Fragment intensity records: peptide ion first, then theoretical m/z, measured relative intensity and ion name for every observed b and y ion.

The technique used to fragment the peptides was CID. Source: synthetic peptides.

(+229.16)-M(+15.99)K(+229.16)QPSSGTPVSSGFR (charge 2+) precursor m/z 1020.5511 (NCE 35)
377.206: 0.05 b1
379.209: 0.07 y3
466.241: 0.09 y4
541.267: 0.01 y11²⁺
553.273: 0.16 y5
589.794: 0.03 y12²⁺
646.358: 0.03 b8²⁺
652.341: 0.03 y6
734.464: 0.09 b2
749.394: 0.54 y7
831.450: 0.16 b12²⁺
832.452: 0.35 y14²⁺
850.442: 0.14 y8
862.522: 0.50 b3
907.463: 0.09 y9
933.495: 0.08 b14²⁺
959.575: 0.31 b4
994.495: 0.24 y10
1046.607: 0.03 b5
1081.527: 0.08 y11
1133.639: 0.14 b6
1178.580: 1.00 y12
1190.660: 0.03 b7
1291.708: 0.27 b8
1306.639: 0.20 y13
1487.829: 0.15 b10
1574.861: 0.03 b11
1661.893: 0.07 b12
1663.896: 0.24 y14
1718.915: 0.01 b13
1865.983: 0.12 b14

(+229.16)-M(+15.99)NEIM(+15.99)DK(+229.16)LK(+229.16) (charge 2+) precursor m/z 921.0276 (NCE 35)
376.276: 0.13 y1
377.206: 0.04 b1
489.360: 0.03 y2
554.844: 0.01 y5²⁺
620.291: 0.04 b3
676.851: 0.01 b7²⁺
732.928: 0.05 y8²⁺
733.375: 0.09 b4
846.618: 1.00 y3
880.411: 0.54 b5
961.645: 0.04 y4
995.438: 0.29 b6
1108.680: 0.02 y5
1221.764: 0.06 y6
1464.850: 0.02 y8
1465.780: 0.04 b8

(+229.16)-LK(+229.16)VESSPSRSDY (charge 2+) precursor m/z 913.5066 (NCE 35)
700.512: 0.07 b2
721.940: 0.07 b9²⁺
724.326: 0.03 y6
742.383: 0.02 y11²⁺
799.581: 0.03 b3
811.358: 0.01 y7
822.970: 1.00 b11²⁺
898.390: 0.11 y8
928.623: 0.10 b4
1015.655: 0.02 b5
1027.433: 0.02 y9
1102.687: 0.02 b6
1126.501: 0.03 y10
1483.759: 0.01 y11

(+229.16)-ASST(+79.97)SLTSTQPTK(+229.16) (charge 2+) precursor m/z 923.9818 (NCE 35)
301.207: 0.09 b1
376.276: 0.41 y1
388.239: 0.16 b2
445.761: 0.08 y6²⁺
475.271: 0.10 b3
477.323: 0.10 y2
496.285: 0.02 y7²⁺
574.376: 1.00 y3
596.343: 0.03 y9²⁺
656.285: 0.11 b4
686.850: 0.12 y10²⁺
702.435: 0.38 y4
730.366: 0.07 y11²⁺
743.317: 0.39 b5
773.882: 0.09 y12²⁺
803.482: 0.27 y5
856.401: 0.66 b6
890.514: 0.30 y6
957.449: 0.03 b7
991.562: 0.29 y7
1044.481: 0.06 b8
1104.646: 0.14 y8
1145.529: 0.06 b9
1191.678: 0.78 y9
1273.587: 0.18 b10
1370.640: 0.02 b11
1372.692: 0.14 y10
1471.688: 0.08 b12
1546.756: 0.05 y12

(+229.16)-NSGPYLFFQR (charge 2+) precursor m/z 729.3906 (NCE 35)
303.178: 0.05 y2
344.213: 0.41 b1
355.703: 0.02 y5²⁺
431.245: 0.48 b2
450.246: 0.13 y3
488.267: 0.31 b3
585.319: 0.05 b4
597.314: 0.28 y4
710.398: 0.18 y5
748.383: 0.55 b5
861.467: 1.00 b6
873.462: 0.04 y6
970.515: 0.41 y7
1008.535: 0.93 b7
1027.536: 0.67 y8
1114.568: 0.70 y9
1155.604: 0.42 b8
1283.662: 0.41 b9